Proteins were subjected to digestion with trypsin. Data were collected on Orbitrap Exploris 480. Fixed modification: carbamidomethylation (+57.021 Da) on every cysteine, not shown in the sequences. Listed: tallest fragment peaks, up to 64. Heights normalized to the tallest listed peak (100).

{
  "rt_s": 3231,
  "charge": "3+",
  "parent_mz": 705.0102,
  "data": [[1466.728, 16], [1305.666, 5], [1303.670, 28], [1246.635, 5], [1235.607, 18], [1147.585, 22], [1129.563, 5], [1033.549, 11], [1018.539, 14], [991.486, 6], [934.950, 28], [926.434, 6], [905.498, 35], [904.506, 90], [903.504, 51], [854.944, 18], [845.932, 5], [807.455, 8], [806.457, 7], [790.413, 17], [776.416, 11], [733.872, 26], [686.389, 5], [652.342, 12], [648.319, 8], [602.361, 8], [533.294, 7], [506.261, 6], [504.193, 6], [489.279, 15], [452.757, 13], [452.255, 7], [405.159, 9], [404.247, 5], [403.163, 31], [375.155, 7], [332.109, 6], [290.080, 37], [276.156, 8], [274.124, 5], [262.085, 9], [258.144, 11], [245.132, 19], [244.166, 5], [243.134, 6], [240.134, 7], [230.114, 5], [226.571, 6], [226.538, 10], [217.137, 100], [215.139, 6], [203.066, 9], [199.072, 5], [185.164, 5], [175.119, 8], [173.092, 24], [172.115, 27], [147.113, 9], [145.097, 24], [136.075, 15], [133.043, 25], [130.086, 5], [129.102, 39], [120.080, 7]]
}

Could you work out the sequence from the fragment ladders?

Charge 3+ and m/z 705.0102 put the neutral mass of the precursor at 2112.009 Da.

y series, C-terminal end first, starting from the mass of water plus a proton (19.018):
y1 147.113: +128.095 = K
y2 276.156: +129.043 = E
y3 404.247: +128.091 = K
y4 533.294: +129.047 = E
y5 648.319: +115.025 = D
y6 776.416: +128.097 = K
y8 1018.539: +242.123 = a gap that fits E + L/I, or K + N (order open)
y9 1147.585: +129.046 = E
y10 1246.635: +99.050 = V
y11 1303.670: +57.035 = G
y12 1466.728: +163.058 = Y
Remaining mass between the last y ion and MH+: 646.29 = a stretch that the mass alone does not identify

b-ion ladder, read starting at the N-terminus, from a single proton (1.007):
b2 245.132: +244.125 = a gap that fits F + P, or L/I + M (order open)
b3 405.159: +160.027 = C(+57.02)

Joining the ladders at b 405.159 and y 1466.728: 242.14 = a gap that fits E + L/I, or K + N (order open)

Partial sequence: <gap 244.125>C<gap 242.14>YGVE<gap 242.123>KDEKEK.

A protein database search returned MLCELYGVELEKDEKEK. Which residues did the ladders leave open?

Gap 244.125 -> ML (244.125)
Gap 242.14 -> EL (242.127)
Gap 242.123 -> LE (242.127)
Total: 2112.012 Da calculated, 2112.009 Da from the precursor.

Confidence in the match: almost certain, 99%
Peak identities: {"147.113": "y1", "276.156": "y2", "404.247": "y3", "533.294": "y4", "648.319": "y5", "776.416": "y6", "1018.539": "y8", "1147.585": "y9", "1246.635": "y10", "1303.670": "y11", "652.342": "y11(2+)", "1466.728": "y12", "733.872": "y12(2+)", "790.413": "y13(2+)", "854.944": "y14(2+)", "934.950": "y15(2+)", "991.486": "y16(2+)", "245.132": "b2", "405.159": "b3", "129.102": "y1-H2O", "130.086": "y1-NH3", "258.144": "y2-H2O", "1129.563": "y9-H2O", "845.932": "y14-H2O(2+)", "926.434": "y15-NH3(2+)", "217.137": "a2", "215.139": "int(EL-CO)", "243.134": "int(EL)", "262.085": "int(CE-CO)", "274.124": "int(LC)", "290.080": "int(CE)", "403.163": "int(LCE)", "133.043": "imm(C(cam))", "136.075": "imm(Y)"}